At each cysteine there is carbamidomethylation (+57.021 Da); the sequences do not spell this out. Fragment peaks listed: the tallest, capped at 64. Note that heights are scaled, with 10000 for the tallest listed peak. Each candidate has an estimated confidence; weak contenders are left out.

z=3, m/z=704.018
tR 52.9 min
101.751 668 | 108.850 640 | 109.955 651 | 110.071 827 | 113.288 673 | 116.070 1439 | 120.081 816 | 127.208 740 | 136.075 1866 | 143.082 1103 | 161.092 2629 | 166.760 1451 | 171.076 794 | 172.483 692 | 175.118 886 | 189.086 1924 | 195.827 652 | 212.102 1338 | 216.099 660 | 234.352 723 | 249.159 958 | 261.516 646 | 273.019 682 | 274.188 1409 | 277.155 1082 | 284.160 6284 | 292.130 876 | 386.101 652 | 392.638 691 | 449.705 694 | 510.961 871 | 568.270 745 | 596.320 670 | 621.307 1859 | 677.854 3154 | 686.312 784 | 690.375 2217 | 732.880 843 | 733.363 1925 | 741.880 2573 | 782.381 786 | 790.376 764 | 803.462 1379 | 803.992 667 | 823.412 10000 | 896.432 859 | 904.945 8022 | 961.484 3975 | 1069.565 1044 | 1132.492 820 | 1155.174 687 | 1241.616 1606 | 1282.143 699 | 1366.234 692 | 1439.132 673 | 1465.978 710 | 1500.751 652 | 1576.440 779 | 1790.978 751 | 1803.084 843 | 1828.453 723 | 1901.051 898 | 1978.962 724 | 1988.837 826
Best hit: STLYYQLGDHELSLSEVR - 99%
Elemental formula: C93H144N24O32
Theoretical neutral mass: 2109.0378 Da
Cleavages seen: 11 of 17
Organism: Homo sapiens
Observed mass: 2109.032 Da
Peak assignments:
110.07,immonium H
136.08,immonium Y
161.09,a2
171.08,b2-H2O
175.12,y1
189.09,b2
249.16,internal LY-CO
274.19,y2
277.16,internal LY
284.16,b3-H2O
292.13,internal YQ
621.31,y11(2+)
677.85,y12(2+)
690.38,y6
732.88,y13-H2O(2+)
733.36,y13-NH3(2+)
741.88,y13(2+)
803.46,y7
823.41,y14(2+)
896.43,y15-NH3(2+)
904.95,y15(2+)
961.48,y16(2+)
1069.57,y9
1241.62,y11

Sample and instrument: Sample from Homo sapiens. Sample conditions: clinical group: histologically normal; time: adult; material: liver; extract: basic reversed-phase peptide fractionation; method: basic reversed-phase fractionation, LTQ Orbitrap Velos; fraction: 10. Precursor fragmentation: HCD.